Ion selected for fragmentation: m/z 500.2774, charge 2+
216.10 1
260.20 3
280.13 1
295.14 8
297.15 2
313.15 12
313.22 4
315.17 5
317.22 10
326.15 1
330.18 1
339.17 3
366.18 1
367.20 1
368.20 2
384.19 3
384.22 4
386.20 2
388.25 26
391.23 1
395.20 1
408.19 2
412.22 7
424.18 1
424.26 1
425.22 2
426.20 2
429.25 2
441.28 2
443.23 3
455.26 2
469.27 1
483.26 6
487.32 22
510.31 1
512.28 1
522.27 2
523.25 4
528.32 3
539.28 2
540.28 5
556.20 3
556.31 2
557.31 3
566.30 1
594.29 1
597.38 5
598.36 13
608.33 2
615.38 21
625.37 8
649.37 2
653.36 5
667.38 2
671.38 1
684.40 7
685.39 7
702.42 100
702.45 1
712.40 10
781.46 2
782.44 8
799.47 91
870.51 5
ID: EAPSQVAGLK
Probability: 0.99
Modifications: none
Error: +0.6 ppm
Cleavages seen: 8 of 9
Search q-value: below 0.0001
Source protein: Probable NADH-ubiquinone oxidoreductase C947.15c, mitochondrial (SPBC947.15c, O43090)
What each peak is:
| m/z | ion |
|---|---|
| 216.10 | internal SQ |
| 260.20 | y2 |
| 280.13 | b3-H2O |
| 295.14 | internal PSQ-H2O |
| 313.15 | internal PSQ |
| 315.17 | internal SQV |
| 317.22 | y3 |
| 384.19 | internal APSQ |
| 386.20 | internal SQVA |
| 388.25 | y4 |
| 391.23 | y8-H2O²⁺ |
| 412.22 | internal PSQV |
| 483.26 | internal PSQVA |
| 487.32 | y5 |
| 540.28 | internal PSQVAG |
| 594.29 | b6-H2O |
| 598.36 | y6-NH3 |
| 615.38 | y6 |
| 684.40 | y7-H2O |
| 685.39 | y7-NH3 |
| 702.42 | y7 |
| 781.46 | y8-H2O |
| 782.44 | y8-NH3 |
| 799.47 | y8 |
| 870.51 | y9 |

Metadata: Sample organism: Schizosaccharomyces pombe 927. Recorded for this sample: material: mitochondria; extract: anti-cMyc immunoprecipitate. Digestion of the proteins employed trypsin. For these measurements the instrument was timsTOF Pro.